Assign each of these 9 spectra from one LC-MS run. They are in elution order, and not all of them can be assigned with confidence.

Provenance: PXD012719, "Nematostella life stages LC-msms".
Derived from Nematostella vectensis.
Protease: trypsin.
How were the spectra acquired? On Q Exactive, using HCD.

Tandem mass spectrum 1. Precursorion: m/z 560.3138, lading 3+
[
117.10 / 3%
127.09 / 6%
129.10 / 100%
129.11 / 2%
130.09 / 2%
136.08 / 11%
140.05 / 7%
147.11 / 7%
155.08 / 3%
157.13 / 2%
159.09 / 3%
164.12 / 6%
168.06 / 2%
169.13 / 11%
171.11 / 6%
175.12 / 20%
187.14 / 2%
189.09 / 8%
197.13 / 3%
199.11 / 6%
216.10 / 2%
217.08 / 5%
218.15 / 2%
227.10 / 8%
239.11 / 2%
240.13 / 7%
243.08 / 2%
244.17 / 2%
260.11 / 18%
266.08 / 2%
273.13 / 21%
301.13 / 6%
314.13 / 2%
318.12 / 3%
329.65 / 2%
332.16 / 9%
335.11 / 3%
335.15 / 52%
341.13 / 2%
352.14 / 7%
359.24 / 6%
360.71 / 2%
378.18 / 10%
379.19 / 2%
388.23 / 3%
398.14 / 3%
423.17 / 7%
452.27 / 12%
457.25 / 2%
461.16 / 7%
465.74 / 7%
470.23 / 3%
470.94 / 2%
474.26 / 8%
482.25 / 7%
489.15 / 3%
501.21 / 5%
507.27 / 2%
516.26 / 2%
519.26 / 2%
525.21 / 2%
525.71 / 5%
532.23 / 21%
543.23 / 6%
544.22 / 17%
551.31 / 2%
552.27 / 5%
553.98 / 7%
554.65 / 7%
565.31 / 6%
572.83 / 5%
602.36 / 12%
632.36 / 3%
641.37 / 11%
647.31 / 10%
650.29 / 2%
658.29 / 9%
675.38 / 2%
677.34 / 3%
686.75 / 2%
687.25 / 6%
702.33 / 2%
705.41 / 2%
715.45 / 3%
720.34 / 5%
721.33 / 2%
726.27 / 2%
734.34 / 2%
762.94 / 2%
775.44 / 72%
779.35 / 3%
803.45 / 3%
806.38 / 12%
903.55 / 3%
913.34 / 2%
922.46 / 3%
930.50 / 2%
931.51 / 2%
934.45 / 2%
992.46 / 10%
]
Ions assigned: 175.12 -> y1, 359.24 -> y3, 474.26 -> y4, 602.36 -> y5, 715.45 -> y6, 572.83 -> y10^2, 641.37 -> y11^2, 705.41 -> y12^2, 155.08 -> b2, 482.25 -> b9^2, 457.25 -> y4-17, 632.36 -> y11-18^2, 516.26 -> b5-18, 127.09 -> a2, 553.98 -> precursor-18^3, 129.11 -> imm. R
Sequence: GPNKHTLSQIKDAIR via the M+1 peak [possible, 55%]; else GPN(deam)KHTLSQIKDAIR [unlikely, 25%]; else none of these [unlikely, 20%]

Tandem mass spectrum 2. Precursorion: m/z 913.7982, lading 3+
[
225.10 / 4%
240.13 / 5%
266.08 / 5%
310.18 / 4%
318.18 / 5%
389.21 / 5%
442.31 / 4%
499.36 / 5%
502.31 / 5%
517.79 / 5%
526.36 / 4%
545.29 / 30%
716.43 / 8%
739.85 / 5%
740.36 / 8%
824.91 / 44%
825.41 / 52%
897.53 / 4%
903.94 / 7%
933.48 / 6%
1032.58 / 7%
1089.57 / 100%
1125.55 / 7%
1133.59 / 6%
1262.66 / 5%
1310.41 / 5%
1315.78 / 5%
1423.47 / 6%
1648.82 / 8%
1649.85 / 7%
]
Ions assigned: no assignments
Sequence: unassigned

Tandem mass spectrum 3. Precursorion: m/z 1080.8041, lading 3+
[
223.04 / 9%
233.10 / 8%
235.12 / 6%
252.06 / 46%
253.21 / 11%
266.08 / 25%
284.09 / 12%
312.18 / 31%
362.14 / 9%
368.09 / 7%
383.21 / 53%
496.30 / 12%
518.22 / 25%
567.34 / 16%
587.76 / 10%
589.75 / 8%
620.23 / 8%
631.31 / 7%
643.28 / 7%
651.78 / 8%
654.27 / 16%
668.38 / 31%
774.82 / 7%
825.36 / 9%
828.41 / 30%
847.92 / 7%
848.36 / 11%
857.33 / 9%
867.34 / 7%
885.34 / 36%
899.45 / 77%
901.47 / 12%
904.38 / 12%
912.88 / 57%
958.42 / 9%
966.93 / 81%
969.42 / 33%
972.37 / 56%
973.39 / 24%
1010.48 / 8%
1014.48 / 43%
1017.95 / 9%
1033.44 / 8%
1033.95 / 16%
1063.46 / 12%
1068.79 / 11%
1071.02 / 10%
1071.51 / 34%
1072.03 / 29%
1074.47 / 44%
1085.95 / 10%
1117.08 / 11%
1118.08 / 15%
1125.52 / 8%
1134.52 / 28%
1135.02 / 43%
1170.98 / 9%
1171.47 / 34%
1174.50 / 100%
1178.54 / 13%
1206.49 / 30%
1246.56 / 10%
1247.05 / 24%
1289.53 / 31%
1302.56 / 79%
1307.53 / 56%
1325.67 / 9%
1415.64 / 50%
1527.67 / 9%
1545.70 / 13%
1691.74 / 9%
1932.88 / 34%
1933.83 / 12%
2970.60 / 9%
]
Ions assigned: 312.18 -> y2, 383.21 -> y3, 496.30 -> y4, 567.34 -> y5, 668.38 -> y6, 828.41 -> y7, 899.45 -> y8, 1014.48 -> y9, 1174.50 -> y10, 587.76 -> y10^2, 1302.56 -> y11, 651.78 -> y11^2, 1415.64 -> y12, 1691.74 -> y14, 1932.88 -> y17, 966.93 -> y17^2, 1134.52 -> y20^2, 1246.56 -> y22^2, 233.10 -> b2, 362.14 -> b3, 620.23 -> b5, 885.34 -> b7, 972.37 -> b8, 1206.49 -> b10, 1307.53 -> b11, 654.27 -> b11^2, 774.82 -> b14^2, 848.36 -> b15^2, 912.88 -> b16^2, 969.42 -> b17^2, 1033.44 -> b18^2, 1170.98 -> b20^2, 643.28 -> y11-17^2, 1527.67 -> y13-17, 958.42 -> y17-17^2, 1125.52 -> y20-18^2, 867.34 -> b7-18, 1289.53 -> b11-18, 1074.47 -> precursor-18^3, 235.12 -> internal PH, 518.22 -> internal PGSFE, 631.31 -> internal PGSFEI, 1033.95 -> b18^2 iso1, 1135.02 -> y20^2 iso1, 1247.05 -> y22^2 iso1
Sequence: MTEEEQHSPHTPGSFEIQC(cam)DAC(cam)TAIAHR via the M+1 peak [confident, 99%]

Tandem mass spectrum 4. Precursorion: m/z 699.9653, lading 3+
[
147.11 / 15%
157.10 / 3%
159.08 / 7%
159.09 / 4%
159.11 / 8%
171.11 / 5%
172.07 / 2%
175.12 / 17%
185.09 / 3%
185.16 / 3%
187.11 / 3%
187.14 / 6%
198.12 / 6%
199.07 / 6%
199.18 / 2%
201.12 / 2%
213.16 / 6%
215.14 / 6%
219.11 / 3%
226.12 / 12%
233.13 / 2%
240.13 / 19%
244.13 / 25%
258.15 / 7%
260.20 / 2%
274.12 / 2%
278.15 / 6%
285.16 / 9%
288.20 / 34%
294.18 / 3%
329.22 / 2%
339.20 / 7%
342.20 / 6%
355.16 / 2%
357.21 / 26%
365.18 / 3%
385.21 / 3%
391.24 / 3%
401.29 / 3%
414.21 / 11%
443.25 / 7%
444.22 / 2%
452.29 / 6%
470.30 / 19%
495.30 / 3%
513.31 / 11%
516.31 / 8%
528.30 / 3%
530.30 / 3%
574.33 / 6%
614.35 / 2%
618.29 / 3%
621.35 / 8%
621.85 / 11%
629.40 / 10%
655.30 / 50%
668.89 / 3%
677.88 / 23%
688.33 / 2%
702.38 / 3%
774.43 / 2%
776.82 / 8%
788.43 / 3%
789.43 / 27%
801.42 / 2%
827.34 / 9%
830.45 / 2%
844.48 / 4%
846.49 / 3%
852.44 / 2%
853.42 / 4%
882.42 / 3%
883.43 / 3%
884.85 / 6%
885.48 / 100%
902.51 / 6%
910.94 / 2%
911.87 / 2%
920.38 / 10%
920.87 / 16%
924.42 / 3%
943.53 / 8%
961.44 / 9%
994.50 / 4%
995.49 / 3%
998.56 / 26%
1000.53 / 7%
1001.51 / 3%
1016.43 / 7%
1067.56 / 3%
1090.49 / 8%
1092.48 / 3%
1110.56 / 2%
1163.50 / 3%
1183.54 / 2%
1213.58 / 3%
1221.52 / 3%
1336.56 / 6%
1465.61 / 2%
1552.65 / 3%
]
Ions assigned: 147.11 -> y1, 278.15 -> y2, 391.24 -> y3, 528.30 -> y4, 688.33 -> y5, 801.42 -> y6, 961.44 -> y7, 1090.49 -> y8, 1221.52 -> y9, 1336.56 -> y10, 1465.61 -> y11, 1552.65 -> y12, 776.82 -> y12^2, 827.34 -> y13^2, 884.85 -> y14^2, 920.38 -> y15^2, 159.08 -> b2, 258.15 -> b3, 911.87 -> y15-17^2, 240.13 -> b3-18, 920.87 -> y15^2 iso1
Sequence: ASVADTSEDMEC(cam)LC(cam)HLMK via the M+1 peak [confident, 99%]

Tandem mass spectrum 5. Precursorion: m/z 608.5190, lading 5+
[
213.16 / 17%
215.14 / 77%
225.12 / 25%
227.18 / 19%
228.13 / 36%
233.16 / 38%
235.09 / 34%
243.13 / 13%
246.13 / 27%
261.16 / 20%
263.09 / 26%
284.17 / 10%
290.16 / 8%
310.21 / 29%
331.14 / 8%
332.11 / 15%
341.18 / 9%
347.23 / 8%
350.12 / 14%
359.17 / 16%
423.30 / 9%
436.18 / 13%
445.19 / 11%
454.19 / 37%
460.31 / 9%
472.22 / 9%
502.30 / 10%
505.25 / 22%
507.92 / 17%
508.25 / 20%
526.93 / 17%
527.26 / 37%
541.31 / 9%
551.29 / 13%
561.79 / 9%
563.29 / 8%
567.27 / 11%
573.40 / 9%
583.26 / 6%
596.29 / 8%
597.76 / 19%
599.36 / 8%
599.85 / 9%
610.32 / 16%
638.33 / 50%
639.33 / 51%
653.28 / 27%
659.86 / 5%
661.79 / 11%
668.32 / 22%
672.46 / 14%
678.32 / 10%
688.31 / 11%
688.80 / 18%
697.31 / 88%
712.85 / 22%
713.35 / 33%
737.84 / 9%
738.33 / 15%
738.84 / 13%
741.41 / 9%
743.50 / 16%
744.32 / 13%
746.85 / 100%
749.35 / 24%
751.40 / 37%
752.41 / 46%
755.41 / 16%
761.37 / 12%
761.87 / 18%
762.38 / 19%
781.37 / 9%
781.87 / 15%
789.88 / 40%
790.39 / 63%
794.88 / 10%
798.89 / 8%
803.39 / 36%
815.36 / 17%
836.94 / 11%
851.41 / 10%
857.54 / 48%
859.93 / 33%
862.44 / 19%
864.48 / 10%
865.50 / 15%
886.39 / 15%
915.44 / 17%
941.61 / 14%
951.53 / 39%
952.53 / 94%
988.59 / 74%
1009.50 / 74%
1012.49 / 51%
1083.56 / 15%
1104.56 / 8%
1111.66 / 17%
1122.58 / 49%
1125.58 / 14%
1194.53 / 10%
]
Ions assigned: 284.17 -> y2, 744.32 -> y5, 815.36 -> y6, 886.39 -> y7, 1194.53 -> y10, 597.76 -> y10^2, 661.79 -> y11^2, 697.31 -> y12^2, 746.85 -> y13^2, 803.39 -> y14^2, 859.93 -> y15^2, 261.16 -> b2, 1009.50 -> b9, 505.25 -> b9^2, 1122.58 -> b10, 561.79 -> b10^2, 610.32 -> b11^2, 659.86 -> b12^2, 741.41 -> b21^3, 653.28 -> y11-17^2, 688.80 -> y12-17^2, 738.33 -> y13-17^2, 794.88 -> y14-17^2, 851.41 -> y15-17^2, 1104.56 -> b10-18, 233.16 -> a2, 310.21 -> internal IPV, 423.30 -> internal IPVL
Sequence: FIAKEFSADIPVLIVAQNGHAAWC(cam)NHK via the M+2 peak [confident, 99%]

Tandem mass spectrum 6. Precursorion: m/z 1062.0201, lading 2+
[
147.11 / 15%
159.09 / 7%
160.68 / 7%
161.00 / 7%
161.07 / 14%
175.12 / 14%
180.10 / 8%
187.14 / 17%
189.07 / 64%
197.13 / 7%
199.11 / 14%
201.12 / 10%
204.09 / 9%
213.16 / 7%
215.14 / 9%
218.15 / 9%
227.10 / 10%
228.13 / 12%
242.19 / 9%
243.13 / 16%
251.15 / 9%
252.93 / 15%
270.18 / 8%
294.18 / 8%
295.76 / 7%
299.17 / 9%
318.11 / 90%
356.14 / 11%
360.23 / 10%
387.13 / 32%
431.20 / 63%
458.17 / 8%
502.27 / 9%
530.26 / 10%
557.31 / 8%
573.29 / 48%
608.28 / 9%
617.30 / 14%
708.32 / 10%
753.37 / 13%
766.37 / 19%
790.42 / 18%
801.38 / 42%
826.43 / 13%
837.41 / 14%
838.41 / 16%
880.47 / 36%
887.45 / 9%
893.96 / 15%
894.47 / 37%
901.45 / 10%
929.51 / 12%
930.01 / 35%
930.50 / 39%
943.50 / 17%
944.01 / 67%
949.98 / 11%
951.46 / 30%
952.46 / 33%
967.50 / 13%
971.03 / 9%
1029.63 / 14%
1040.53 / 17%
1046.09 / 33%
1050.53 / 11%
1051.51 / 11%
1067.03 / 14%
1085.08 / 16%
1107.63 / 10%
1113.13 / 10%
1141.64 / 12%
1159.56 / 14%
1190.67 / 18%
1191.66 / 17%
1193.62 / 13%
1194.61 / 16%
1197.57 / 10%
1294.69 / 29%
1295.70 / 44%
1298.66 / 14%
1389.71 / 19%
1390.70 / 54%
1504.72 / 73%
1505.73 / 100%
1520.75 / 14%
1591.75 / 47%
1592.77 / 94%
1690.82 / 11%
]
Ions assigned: 147.11 -> y1, 766.37 -> y6, 837.41 -> y7, 951.46 -> y8, 1050.53 -> y9, 1504.72 -> y13, 1591.75 -> y14, 1690.82 -> y15, 189.07 -> b2, 318.11 -> b3, 431.20 -> b4, 530.26 -> b5, 617.30 -> b6, 573.29 -> y10-18^2, 893.96 -> y16-17^2, 161.07 -> a2, 838.41 -> y7 iso1, 952.46 -> y8 iso1, 1505.73 -> y13 iso1
Sequence: GMELVSPEDLVNASQQFEK via the M+2 peak [confident, 99%]

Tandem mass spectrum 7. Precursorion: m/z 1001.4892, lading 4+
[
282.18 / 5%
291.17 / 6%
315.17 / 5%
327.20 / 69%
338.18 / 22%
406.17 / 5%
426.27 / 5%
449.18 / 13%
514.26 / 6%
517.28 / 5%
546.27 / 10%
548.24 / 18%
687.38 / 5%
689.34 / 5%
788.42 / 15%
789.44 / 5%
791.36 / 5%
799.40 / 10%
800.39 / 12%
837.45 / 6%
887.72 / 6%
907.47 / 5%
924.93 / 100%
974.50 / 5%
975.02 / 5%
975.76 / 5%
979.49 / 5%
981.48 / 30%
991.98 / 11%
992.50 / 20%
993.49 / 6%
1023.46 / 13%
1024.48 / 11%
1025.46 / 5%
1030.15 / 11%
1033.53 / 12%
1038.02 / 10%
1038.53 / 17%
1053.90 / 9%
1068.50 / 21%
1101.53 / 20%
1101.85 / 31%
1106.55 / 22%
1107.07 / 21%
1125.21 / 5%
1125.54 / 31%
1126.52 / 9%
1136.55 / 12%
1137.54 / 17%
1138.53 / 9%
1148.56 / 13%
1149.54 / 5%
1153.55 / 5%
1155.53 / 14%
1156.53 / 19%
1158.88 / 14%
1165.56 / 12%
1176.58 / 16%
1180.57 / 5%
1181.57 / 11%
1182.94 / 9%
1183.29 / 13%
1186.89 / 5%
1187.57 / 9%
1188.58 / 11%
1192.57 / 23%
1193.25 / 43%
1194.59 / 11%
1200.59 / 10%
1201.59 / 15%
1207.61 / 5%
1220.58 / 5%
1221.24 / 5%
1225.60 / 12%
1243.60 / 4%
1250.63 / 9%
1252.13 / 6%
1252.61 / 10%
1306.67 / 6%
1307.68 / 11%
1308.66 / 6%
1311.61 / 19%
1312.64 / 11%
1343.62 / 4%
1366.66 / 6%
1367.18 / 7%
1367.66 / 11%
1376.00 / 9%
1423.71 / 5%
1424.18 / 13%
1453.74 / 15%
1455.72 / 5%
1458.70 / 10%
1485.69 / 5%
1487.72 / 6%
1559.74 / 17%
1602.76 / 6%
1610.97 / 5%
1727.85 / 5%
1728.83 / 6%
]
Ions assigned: 338.18 -> y2, 546.27 -> y8^2, 791.36 -> y13^2, 924.93 -> y16^2, 981.48 -> y17^2, 1038.02 -> y18^2, 1106.55 -> y19^2, 1252.13 -> y21^2, 1366.66 -> y23^2, 1487.72 -> y25^2, 1602.76 -> y27^2, 1101.85 -> y28^3, 1125.54 -> y29^3, 327.20 -> b3, 426.27 -> b4, 1243.60 -> y21-17^2, 1367.66 -> b13-17, 1038.53 -> y18^2 iso1
Sequence: VNIVTTAVDN(deam)ELNDQYHIIPGIGNFGDRYFGTEYR via the M+1 peak [possible, 50%]; else VNIVTTAVDNELNDQYHIIPGIGNFGDRYFGTEYR via the M+2 peak [unlikely, 15%]; else VNIVTTAVDNELN(deam)DQYHIIPGIGNFGDRYFGTEYR via the M+1 peak [unlikely, 15%]; else VNIVTTAVDNELNDQ(deam)YHIIPGIGNFGDRYFGTEYR via the M+1 peak [unlikely, 10%]

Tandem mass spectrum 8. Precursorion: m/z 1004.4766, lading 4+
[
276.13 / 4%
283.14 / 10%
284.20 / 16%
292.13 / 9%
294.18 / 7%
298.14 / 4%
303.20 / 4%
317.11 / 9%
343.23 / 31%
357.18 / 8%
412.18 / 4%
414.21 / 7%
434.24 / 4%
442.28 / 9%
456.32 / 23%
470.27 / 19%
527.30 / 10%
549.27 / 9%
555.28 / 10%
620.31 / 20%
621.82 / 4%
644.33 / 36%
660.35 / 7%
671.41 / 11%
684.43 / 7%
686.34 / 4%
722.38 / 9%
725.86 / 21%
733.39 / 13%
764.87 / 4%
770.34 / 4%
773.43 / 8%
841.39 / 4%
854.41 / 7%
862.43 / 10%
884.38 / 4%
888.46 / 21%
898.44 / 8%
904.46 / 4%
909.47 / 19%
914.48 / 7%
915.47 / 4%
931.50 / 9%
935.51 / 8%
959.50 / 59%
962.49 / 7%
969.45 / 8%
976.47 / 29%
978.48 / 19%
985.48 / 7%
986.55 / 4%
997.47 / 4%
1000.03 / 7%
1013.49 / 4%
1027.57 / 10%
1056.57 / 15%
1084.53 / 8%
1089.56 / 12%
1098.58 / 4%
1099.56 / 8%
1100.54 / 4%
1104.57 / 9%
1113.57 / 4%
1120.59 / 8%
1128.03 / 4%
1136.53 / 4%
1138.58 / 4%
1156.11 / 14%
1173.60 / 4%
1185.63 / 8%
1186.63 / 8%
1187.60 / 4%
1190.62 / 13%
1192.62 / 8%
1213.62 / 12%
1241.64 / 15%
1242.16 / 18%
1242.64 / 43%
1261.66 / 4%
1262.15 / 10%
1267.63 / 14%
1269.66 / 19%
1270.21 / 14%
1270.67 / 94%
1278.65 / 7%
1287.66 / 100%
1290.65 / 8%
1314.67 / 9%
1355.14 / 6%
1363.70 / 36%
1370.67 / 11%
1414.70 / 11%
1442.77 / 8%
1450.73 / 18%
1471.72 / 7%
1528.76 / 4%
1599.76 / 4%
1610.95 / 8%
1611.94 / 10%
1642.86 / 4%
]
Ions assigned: 303.20 -> y3, 434.24 -> y4, 549.27 -> y5, 620.31 -> y6, 733.39 -> y7, 862.43 -> y8, 976.47 -> y9, 1089.56 -> y10, 1190.62 -> y11, 1287.66 -> y12, 644.33 -> y12^2, 1450.73 -> y13, 725.86 -> y13^2, 660.35 -> b5, 773.43 -> b6, 888.46 -> b7, 959.50 -> b8, 1056.57 -> b9, 1113.57 -> b10, 1241.64 -> b11, 1370.67 -> b12, 1471.72 -> b13, 1528.76 -> b14, 764.87 -> b14^2, 1599.76 -> b15, 978.48 -> b18^2, 1136.53 -> b21^2, 1269.66 -> y12-18, 1013.49 -> b19-17^2, 1128.03 -> b21-17^2, 931.50 -> a8, 283.14 -> internal PGQ, 292.13 -> internal YQ, 317.11 -> internal SND, 412.18 -> internal PGQE, 414.21 -> internal IYH, 527.30 -> internal IYHL, 555.28 -> internal PTINE, 1242.64 -> b11 iso1, 1270.67 -> y12-18 iso1
Sequence: FVIYHLDAPGQETGAENLSNDYQYPTINELADMVGK via the M+2 peak [likely, 65%]; else FVIYHLDAPGQETGAENLSN(deam)DYQYPTINELADMVGK via the M+1 peak [unlikely, 15%]; else FVIYHLDAPGQETGAENLSNDYQ(deam)YPTINELADMVGK via the M+1 peak [unlikely, 10%]

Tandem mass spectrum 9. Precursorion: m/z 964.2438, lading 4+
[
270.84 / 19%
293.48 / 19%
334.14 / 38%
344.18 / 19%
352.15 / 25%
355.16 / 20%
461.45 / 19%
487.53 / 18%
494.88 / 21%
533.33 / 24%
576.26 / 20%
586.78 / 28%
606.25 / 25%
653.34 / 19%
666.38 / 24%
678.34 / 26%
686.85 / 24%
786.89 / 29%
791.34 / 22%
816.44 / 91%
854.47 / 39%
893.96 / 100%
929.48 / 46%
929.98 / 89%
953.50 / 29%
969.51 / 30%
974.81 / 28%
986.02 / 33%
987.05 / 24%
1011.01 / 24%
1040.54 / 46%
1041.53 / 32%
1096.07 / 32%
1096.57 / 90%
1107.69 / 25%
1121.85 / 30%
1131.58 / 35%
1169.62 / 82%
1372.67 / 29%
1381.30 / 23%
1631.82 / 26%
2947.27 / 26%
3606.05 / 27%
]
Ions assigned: 533.33 -> y5, 816.44 -> y8, 953.50 -> y9, 1040.54 -> y10, 893.96 -> y17^2, 929.48 -> y18^2, 986.02 -> y19^2, 1096.07 -> y21^2, 1131.58 -> y22^2, 606.25 -> b5, 586.78 -> b10^2, 1372.67 -> b12, 686.85 -> b12^2, 678.34 -> b12-17^2, 786.89 -> b14-18^2, 355.16 -> internal PEQ, 666.38 -> internal PEQLVV, 929.98 -> y18^2 iso1, 1096.57 -> y21^2 iso1
Sequence: SEC(cam)TKPEQLVVTFAAGYIAGVFC(cam)AIVSHPADTVVSK via the M+2 peak [probable, 90%]